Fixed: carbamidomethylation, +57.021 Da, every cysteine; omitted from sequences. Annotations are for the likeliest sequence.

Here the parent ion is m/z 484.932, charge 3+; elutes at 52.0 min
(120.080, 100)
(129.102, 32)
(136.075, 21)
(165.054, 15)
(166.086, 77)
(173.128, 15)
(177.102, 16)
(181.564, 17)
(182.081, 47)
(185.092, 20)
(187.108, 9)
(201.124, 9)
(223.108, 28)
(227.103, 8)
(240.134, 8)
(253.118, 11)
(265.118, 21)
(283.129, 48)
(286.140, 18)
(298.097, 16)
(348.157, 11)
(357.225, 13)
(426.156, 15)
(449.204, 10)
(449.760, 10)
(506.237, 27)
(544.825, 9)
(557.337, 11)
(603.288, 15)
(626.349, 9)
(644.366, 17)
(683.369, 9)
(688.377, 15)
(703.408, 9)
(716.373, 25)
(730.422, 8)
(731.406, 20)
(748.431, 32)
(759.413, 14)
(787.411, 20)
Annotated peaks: {"y1": 166.086, "y2": 223.108, "y14^2": 683.369, "b2": 201.124, "b3": 357.225, "b5": 557.337, "b6": 644.366, "b7": 731.406, "b9-18^2": 449.760, "a2": 173.128, "a7": 703.408, "imm(F)": 120.080}
Best candidate: SLRISSSKGSLGGGF (0.99)
PTMs: none; Elemental formula: C62H105N19O21; Matched intensity: 38%; Cleavages seen: 8 of 14; Protein: Keratin, type I cytoskeletal 10 (KRT10, P13645); Residues: 33-47; Taxon: Homo sapiens; Cleavage: one end was not made by the enzyme; Residues the ladder does not order: I4-S5, K8-G13

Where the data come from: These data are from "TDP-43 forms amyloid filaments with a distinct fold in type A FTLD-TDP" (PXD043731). The sample was sourced from Homo sapiens. Sarkosyl-insoluble, pronase-treated TDP-43 filaments dissolved in HFIP, reduced, alkylated, chymotrypsin-digested, STAGE-tip fractionated; nanoLC C18 (HSS T3) on Orbitrap Eclipse, DDA HCD MS2. The protease here was chymotrypsin. The mass spectrometer used was Orbitrap Eclipse, with HCD as the fragmentation method.